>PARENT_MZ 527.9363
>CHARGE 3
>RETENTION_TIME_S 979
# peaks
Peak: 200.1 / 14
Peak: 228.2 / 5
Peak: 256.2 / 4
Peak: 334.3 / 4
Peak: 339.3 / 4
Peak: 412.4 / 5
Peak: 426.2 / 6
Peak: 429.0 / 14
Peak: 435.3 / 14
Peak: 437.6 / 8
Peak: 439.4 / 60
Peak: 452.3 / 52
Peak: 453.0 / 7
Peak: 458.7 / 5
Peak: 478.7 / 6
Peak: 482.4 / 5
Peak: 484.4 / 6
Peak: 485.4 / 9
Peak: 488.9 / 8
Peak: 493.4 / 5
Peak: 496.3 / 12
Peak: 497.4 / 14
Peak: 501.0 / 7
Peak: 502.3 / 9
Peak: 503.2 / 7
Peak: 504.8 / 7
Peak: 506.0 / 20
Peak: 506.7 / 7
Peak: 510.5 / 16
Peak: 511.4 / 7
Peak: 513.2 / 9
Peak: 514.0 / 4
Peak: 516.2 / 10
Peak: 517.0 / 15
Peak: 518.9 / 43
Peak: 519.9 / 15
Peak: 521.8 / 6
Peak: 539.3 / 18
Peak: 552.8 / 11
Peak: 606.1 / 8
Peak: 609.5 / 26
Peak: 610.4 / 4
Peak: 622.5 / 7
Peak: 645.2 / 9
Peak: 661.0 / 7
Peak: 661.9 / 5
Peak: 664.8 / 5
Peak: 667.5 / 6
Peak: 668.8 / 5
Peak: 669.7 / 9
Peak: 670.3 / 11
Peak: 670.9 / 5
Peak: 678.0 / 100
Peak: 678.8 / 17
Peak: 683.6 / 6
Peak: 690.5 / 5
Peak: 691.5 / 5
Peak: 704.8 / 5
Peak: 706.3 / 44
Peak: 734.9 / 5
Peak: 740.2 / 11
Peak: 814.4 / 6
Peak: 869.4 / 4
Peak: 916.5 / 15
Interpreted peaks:
* 502.3 = y9 2+
* 552.8 = y10 2+ +T
* 609.5 = y11 2+ +L
* 706.3 = y12 2+ +H(cam)
* 485.4 = y4-H2O
Sequence: AVH(cam)LTEQGADKAER (very weak); else (cam)-AVHLTEQGADKAER (very weak)

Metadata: The sample under study is from Staphylococcus aureus subsp. aureus str. Newman. The sample: strain: Newman; material: cells; medium: chemically defined medium without methionine; treatment: methionine addition after methionine deprivation; dose: 10 mM methionine; time: 60 min after methionine addition; method: Orbitrap Elite, label-free. For digestion, trypsin was used. Fragment ions were generated by CID. Fragment tolerance: 0.5 m/z.